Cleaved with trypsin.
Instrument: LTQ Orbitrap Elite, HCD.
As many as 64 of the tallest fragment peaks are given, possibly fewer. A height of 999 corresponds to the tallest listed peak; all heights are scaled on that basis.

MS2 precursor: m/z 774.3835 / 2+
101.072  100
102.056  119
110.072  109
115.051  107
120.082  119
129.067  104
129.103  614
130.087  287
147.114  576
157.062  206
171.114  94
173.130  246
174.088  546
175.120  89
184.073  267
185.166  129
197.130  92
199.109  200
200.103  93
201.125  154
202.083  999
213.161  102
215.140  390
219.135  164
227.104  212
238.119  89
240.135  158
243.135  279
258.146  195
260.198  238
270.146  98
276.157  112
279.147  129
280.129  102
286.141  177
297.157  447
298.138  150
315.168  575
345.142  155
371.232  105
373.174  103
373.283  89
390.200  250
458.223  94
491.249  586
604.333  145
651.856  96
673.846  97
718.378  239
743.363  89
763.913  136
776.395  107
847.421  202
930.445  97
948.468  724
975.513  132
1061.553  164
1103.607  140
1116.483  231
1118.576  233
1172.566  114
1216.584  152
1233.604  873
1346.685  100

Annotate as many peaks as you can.
y1	147.114
y2	276.157
y3	390.200
y4	491.249
y5	604.333
y6	718.378
y7	847.421
y8	948.468
y9	1061.553
y10	1118.576
y11	1233.604
y12	1346.685
y12 2+	673.846
b2	202.083
b3	315.168
y1-H2O	129.103
y1-NH3	130.087
y2-H2O	258.146
y3-NH3	373.174
y11-NH3	1216.584
b2-H2O	184.073
b3-H2O	297.157
b3-NH3	298.138
a2	174.088
int GI	171.114
int SL-CO	173.130
int IT-H2O	197.130
int SL	201.125
int IT	215.140
int LN[+0.9840]G	286.141
int TEN	345.142
imm E	102.056

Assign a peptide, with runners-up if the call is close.
NSLN[+0.9840]GITENITNEK (prob. 0.99)

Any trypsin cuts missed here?
No missed cleavages.